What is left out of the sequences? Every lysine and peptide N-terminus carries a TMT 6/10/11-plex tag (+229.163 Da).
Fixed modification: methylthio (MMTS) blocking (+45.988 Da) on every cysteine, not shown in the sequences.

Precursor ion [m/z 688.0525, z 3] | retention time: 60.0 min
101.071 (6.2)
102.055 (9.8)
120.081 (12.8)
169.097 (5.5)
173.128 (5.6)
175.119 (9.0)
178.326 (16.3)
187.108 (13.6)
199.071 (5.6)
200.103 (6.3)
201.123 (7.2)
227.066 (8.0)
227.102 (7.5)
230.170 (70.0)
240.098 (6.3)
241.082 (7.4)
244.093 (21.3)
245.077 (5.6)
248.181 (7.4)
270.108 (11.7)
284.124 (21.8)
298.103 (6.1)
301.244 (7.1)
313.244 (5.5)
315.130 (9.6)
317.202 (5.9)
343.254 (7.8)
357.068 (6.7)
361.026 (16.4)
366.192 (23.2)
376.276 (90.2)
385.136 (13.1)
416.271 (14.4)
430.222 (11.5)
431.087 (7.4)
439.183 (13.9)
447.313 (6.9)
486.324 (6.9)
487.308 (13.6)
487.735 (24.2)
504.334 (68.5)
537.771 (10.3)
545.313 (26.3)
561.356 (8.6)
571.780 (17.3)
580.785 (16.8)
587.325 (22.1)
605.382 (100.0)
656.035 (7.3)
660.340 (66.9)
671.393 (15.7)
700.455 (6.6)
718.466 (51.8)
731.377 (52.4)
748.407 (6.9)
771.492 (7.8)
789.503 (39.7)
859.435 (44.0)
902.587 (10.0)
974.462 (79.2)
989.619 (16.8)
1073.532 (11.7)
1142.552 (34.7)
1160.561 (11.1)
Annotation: 376.276 [y1 +K], 504.334 [y2 +Q], 605.382 [y3 +T], 718.466 [y4 +L], 789.503 [y5 +A], 902.587 [y6 +L], 989.619 [y7 +S], 317.202 [b1 +S], 416.271 [b2 +V], 545.313 [b3 +E], 660.340 [b4 +D], 731.377 [b5 +A], 859.435 [b6 +Q], 974.462 [b7 +D], 1073.532 [b8 +V], 1160.561 [b9 +S], 486.324 [y2-H2O], 487.308 [y2-NH3], 700.455 [y4-H2O], 771.492 [y5-H2O], 1142.552 [b9-H2O], 169.097 [int VS-H2O], 173.128 [int SL-CO], 187.108 [int VS], 200.103 [int AQ], 201.123 [int SL], 227.066 [int ED-H2O], 244.093 [int QD], 245.077 [int ED], 315.130 [int DAQ], 101.071 [imm Q], 102.055 [imm E], 230.170 [cleaved tag]
Sequences that fit:
* SVEDAQDVSLALTQK [confident]
Mods: only the fixed ones
Elemental formula: C83[13C]8H154N20[15N]2O31
Share of listed intensity explained: 72%
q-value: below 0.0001
Protein: Collagen alpha-3(VI) chain (Col6a3, E9PWQ3)
Location: 1752-1766
Organism: Mus musculus
Observed mass: 2061.136 Da
Order not fixed by the main ion series: none

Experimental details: The sample was obtained from Mus musculus. Conditions of this sample: strain: C57BL/6J; material: quadriceps muscle; extract: TiO2 phosphopeptide enrichment (acetyl-lysine flow-through); sex: male; mixed groups: young, aged, aged + Corylin, pooled reference. Digested with trypsin. The mass spectrometer used for acquisition was Orbitrap Fusion Lumos.